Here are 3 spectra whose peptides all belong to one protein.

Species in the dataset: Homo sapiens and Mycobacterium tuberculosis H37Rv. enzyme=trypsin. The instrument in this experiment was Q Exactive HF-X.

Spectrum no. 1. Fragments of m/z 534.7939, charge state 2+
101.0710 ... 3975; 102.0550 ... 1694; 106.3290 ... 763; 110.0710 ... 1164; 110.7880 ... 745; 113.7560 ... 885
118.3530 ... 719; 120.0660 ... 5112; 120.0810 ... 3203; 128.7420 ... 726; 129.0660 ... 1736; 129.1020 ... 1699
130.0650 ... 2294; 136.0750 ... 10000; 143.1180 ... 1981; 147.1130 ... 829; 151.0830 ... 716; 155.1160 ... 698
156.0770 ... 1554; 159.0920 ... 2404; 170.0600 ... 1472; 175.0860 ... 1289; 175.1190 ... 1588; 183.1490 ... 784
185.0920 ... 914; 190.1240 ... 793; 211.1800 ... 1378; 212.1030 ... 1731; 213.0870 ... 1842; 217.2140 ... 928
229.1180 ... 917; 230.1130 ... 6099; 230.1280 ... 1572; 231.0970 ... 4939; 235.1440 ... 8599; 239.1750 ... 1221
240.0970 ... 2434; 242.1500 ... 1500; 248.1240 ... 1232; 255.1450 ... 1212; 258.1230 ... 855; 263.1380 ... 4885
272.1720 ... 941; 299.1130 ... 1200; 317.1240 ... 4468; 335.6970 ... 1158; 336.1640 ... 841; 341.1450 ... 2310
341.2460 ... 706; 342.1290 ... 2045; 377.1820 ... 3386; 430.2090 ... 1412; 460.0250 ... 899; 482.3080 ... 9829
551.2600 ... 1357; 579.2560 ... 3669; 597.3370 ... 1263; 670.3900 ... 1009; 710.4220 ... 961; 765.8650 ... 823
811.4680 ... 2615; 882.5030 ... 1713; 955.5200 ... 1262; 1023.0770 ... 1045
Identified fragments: 175.1190 = y1 +R; 272.1720 = y2 +P; 482.3080 = y4 +PI; 597.3370 = y5 +D; 710.4220 = y6 +L; 811.4680 = y7 +T; 882.5030 = y8 +A; 258.1230 = b2 +WA; 255.1450 = y2-17; 230.1280 = a2; 159.0920 = imm. W
Interpretation: WATLDPIPR [near certain, 99%]

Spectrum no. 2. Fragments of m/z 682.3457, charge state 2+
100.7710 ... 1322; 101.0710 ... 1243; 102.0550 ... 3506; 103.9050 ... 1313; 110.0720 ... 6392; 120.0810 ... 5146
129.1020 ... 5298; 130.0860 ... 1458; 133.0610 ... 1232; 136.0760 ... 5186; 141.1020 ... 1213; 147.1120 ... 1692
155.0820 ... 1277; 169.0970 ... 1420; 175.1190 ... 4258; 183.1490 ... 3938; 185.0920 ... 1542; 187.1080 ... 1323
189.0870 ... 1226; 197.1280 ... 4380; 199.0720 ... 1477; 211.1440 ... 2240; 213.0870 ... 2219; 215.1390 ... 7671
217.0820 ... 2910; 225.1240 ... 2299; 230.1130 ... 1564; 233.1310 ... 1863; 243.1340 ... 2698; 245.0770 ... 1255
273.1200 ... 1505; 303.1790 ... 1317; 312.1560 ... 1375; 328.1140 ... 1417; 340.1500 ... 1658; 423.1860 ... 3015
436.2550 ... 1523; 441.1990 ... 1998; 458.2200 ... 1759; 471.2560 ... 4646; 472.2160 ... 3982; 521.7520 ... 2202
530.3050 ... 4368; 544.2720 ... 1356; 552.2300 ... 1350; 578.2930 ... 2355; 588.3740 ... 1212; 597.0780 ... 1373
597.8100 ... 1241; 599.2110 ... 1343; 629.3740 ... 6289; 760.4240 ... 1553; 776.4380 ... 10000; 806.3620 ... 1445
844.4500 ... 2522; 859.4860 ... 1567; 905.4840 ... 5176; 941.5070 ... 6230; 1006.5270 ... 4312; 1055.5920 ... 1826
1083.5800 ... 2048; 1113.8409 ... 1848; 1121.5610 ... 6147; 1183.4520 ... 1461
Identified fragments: 175.1190 = y1 +R; 303.1790 = y2 +Q; 530.3050 = y4 +NL; 629.3740 = y5 +V; 776.4380 = y6 +F; 905.4840 = y7 +E; 1006.5270 = y8 +T; 1121.5610 = y9 +D; 243.1340 = b2 +EL; 225.1240 = b2-18; 340.1500 = b3-18; 441.1990 = b4-18; 102.0550 = a1; 215.1390 = a2; 101.0710 = imm. Q; 120.0810 = imm. F
Interpretation: ELDTEFVNLQR [near certain, 99%]

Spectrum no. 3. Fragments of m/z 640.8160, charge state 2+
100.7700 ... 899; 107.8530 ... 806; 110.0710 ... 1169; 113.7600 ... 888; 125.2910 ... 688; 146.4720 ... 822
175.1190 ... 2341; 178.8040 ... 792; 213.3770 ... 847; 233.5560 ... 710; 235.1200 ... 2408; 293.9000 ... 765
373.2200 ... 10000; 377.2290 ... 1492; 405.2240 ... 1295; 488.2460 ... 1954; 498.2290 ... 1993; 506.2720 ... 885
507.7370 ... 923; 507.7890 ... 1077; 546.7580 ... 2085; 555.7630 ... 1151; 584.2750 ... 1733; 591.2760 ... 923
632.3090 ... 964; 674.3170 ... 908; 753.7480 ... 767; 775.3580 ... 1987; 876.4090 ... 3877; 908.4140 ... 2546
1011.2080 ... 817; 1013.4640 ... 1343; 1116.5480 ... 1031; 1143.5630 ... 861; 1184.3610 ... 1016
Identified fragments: 175.1190 = y1 +R; 373.2200 = y3 +PT; 488.2460 = y4 +D; 674.3170 = y6 +AD; 775.3580 = y7 +T; 876.4090 = y8 +T; 1013.4640 = y9 +H; 555.7630 = y10(2+) +P; 584.2750 = y11(2+) +G; 405.2240 = b4; 506.2720 = b5 +T; 908.4140 = b9; 498.2290 = y9-18(2+); 546.7580 = y10-18(2+); 377.2290 = a4; 632.3090 = parent-17(2+); 235.1200 = int PH; 110.0710 = imm. H
Interpretation: LGPHTTADDPTR [near certain, 99%]

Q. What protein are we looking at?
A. 3-methyl-2-oxobutanoate dehydrogenase subunit alpha (bkdA, P9WIS3, Mycobacterium tuberculosis).

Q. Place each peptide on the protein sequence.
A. ELDTEFVNLQR (56-66), LGPHTTADDPTR (266-277), WATLDPIPR (287-295).

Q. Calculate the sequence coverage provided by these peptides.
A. 32 of the 367 residues, or 9%.